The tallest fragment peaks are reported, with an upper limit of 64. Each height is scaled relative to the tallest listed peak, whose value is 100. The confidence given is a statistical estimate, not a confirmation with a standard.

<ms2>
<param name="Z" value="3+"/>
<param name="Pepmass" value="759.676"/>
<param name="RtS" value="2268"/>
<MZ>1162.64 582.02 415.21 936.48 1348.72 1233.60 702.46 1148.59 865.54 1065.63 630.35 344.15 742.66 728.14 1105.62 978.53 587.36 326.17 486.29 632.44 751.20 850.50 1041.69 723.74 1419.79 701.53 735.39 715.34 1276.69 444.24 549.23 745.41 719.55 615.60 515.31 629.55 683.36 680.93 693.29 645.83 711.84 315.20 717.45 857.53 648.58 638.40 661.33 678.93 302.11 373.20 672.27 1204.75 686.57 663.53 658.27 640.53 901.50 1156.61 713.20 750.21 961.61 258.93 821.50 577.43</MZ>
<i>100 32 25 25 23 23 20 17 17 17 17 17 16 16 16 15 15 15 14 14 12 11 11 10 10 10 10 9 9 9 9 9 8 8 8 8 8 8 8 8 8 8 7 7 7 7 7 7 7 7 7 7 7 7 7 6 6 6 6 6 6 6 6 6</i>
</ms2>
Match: [+42.0106]-ATEAAADDAADAPEAYDALLDR, secure, 99%
Modified residues: acetylation on the N-terminus
Calculated mass: 2276.0081 Da
Bonds covered: 14 of 21
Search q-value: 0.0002
Order not fixed by the main ion series: A1-E3, A6-D7, D8-A9, L19-R22
Peaks accounted for: y4(2+) at 258.93, b3-18 at 326.17, b3 at 344.15, b4 at 415.21, b5 at 486.29, b12-18(2+) at 549.23, y10(2+) at 582.02, y5 at 587.36, b7 at 672.27, y13-18(2+) at 701.53, y6 at 702.46, y7 at 865.54, a10 at 901.50, y8 at 936.48, y9 at 1065.63, y10 at 1162.64, y11 at 1233.60, y12 at 1348.72, y13 at 1419.79

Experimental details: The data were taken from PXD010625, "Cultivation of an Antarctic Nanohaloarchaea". Recorded for this sample: run type: fraction series; organism: Candidatus Nanohaloarchaeum antarcticus with Halorubrum lacusprofundi (enrichment co-culture); material: cells (whole cell protein extract); extract: SDS-PAGE gel slice, in-gel trypsin digest; fraction: gel slice 95-175 kDa. The peptides come from proteins digested with trypsin. Spectra from Orbitrap Fusion Lumos. The fragment scans are low resolution (about ±0.5 m/z).